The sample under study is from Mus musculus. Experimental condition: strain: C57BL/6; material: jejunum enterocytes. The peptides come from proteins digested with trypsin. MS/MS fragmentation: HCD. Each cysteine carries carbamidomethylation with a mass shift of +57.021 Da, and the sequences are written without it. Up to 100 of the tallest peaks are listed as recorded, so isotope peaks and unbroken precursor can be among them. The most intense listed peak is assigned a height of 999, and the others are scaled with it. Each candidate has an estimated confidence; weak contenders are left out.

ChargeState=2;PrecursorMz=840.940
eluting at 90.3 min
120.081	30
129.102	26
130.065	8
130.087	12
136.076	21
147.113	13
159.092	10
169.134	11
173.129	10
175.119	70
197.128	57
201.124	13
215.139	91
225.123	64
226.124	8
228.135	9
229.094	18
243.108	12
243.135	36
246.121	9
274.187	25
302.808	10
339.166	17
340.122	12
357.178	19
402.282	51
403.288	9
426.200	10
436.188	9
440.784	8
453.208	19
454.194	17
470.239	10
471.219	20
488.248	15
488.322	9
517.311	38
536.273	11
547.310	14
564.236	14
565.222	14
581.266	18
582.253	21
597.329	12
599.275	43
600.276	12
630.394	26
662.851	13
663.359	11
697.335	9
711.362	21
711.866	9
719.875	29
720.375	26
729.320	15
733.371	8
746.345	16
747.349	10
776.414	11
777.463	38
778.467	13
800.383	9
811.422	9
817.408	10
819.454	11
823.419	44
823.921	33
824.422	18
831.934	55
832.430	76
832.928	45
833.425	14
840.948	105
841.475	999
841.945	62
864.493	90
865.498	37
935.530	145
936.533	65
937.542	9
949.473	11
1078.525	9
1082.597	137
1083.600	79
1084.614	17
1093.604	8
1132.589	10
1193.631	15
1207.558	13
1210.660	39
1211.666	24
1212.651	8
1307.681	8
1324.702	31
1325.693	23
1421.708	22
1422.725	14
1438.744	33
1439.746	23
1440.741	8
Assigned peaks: y(1) at 175.119, y(2) at 274.187, y(3) at 402.282, y(4) at 517.311, y(5) at 630.394, y(6) at 777.463, y(7) at 864.493, y(8) at 935.530, y(9) at 1082.597, y(10) at 1210.660, y(11) at 1324.702, y(11)++ at 662.851, y(12) at 1438.744, y(12)++ at 719.875, y(13)++ at 776.414, b(2) at 243.135, b(3) at 357.178, b(4) at 471.219, b(5) at 599.275, b(6) at 746.345, y(10)-NH3 at 1193.631, y(11)-NH3 at 1307.681, y(12)-NH3 at 1421.708, y(12)-NH3++ at 711.362, b(2)-H2O at 225.123, b(3)-H2O at 339.166, b(4)-H2O at 453.208, b(4)-NH3 at 454.194, b(5)-H2O at 581.266, b(5)-NH3 at 582.253, b(6)-NH3 at 729.320, a(2) at 215.139, precursor-H2O++ at 831.934, precursor-NH3++ at 832.430, internal-LN at 228.135, internal-NN at 229.094, internal-NQ at 243.108, immonium F at 120.081, b(2)-H2O isotope at 226.124, y(3) isotope at 403.288, b(5) isotope at 600.276, y(11)++ isotope at 663.359, y(12)-NH3++ isotope at 711.866, y(12)++ isotope at 720.375, b(6) isotope at 747.349, y(6) isotope at 778.467, precursor-NH3++ isotope at 832.928, precursor-NH3++ 2nd isotope at 833.425, y(7) isotope at 865.498, y(8) isotope at 936.533, y(8) 2nd isotope at 937.542, y(9) isotope at 1083.600, y(10) isotope at 1211.666, y(12) isotope at 1439.746, y(12) 2nd isotope at 1440.741
Best candidate: (fo)-TLNNQFASFIDKVR, tentative or T(fo)LNNQFASFIDKVR, tentative
The peaks do not settle the modification site.
Precursor neutral mass: 1679.865 Da